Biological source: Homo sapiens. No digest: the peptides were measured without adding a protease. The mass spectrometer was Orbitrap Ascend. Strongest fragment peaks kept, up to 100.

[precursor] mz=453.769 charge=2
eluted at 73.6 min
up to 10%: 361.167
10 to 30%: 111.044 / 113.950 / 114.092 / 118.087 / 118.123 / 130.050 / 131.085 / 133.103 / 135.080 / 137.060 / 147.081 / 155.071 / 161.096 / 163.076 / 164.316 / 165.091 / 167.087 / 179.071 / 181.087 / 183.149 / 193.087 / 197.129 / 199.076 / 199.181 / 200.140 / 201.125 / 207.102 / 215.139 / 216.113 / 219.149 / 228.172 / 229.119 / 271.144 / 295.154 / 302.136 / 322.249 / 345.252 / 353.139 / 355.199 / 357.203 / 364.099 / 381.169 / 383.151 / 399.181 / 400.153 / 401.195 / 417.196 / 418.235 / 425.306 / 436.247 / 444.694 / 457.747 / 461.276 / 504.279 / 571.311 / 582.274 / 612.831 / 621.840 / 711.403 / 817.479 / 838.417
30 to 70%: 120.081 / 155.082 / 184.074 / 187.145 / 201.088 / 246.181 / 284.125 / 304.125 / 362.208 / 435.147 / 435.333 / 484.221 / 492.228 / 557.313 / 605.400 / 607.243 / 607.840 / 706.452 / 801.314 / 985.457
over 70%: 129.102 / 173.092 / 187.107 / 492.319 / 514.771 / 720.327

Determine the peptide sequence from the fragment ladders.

The precursor m/z of 453.769 at charge 2+ translates to a neutral mass of 905.523 Da.

y series, reading in from the C-terminus, initial value water plus a proton (19.018):
y1 118.087: +99.069 = V
y2 246.181: +128.094 = K
y3 345.252: +99.071 = V
y4 492.319: +147.067 = F
y5 605.400: +113.081 = L/I
y6 706.452: +101.052 = T
Gap between the last y ion and the whole peptide (MH+): 200.08 = a gap, perhaps A + E, or C + P

b series, read from the N-terminus, beginning at a proton (1.007):
b2 201.088: +200.081 = a gap, perhaps A + E, or C + P
b3 302.136: +101.048 = T

What the steps support is {200.081}TLFVKV; they leave the rest open. L stands for leucine or isoleucine, which have the same mass.

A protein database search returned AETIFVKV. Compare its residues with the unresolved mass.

AE weighs 200.080, for the gap of 200.081.
Total: 905.522 Da calculated, 905.523 Da from the precursor.

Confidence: 99%
Peaks accounted for: 118.087 is y1, 246.181 is y2, 345.252 is y3, 492.319 is y4, 605.400 is y5, 706.452 is y6, 201.088 is b2, 302.136 is b3, 228.172 is y2-H2O, 817.479 is y7-H2O, 284.125 is b3-H2O, 173.092 is a2, 362.208 is int(TIF), 461.276 is int(TIFV), 120.081 is imm(F)